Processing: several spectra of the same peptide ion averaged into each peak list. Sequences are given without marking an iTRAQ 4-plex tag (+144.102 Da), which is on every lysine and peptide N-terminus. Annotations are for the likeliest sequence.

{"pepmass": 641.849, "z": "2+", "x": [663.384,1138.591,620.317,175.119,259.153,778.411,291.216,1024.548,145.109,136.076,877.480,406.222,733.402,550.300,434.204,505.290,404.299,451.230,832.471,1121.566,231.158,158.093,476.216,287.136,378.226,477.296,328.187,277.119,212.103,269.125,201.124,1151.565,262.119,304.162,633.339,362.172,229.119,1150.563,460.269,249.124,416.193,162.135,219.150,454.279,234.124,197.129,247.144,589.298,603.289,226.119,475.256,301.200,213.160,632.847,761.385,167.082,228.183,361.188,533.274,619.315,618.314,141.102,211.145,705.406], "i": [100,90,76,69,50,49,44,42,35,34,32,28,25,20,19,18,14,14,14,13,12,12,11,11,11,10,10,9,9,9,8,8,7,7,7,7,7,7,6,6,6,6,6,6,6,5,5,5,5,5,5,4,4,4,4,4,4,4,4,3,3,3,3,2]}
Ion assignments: whole tag (145.109); y1-NH3 (158.093); y1 (175.119); internal DI-CO (201.124); internal IV (213.160); internal FV-CO (219.150); internal DI (229.119); a1 (231.158); internal FV (247.144); internal FE-CO (249.124); b1 (259.153); internal FE (277.119); y2-NH3 (287.136); y2 (304.162); internal VDI (328.187); internal FVD (362.172); a2 (378.226); b2 (406.222); y3-NH3 (434.204); y3 (451.230); internal FVDI (475.256); a3 (477.296); b3 (505.290); y4-NH3 (533.274); y4 (550.300); b4-NH3 (603.289); b4 (620.317); precursor-H2O^2 (632.847); precursor-NH3^2 (633.339); y5 (663.384); a5 (705.406); b5 (733.402); y6-NH3 (761.385); y6 (778.411); b6 (832.471); y7 (877.480); y8 (1024.548)
Rank 1: NFVDIVFER
Conf.: 99%
Mods: only the fixed ones
Formula: C57[13C]3H91N14[15N]O16
Share of listed intensity explained: 70%
Order not fixed by the main ion series: none

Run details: Taxonomy: Plasmodium falciparum. Fragmentation method: HCD.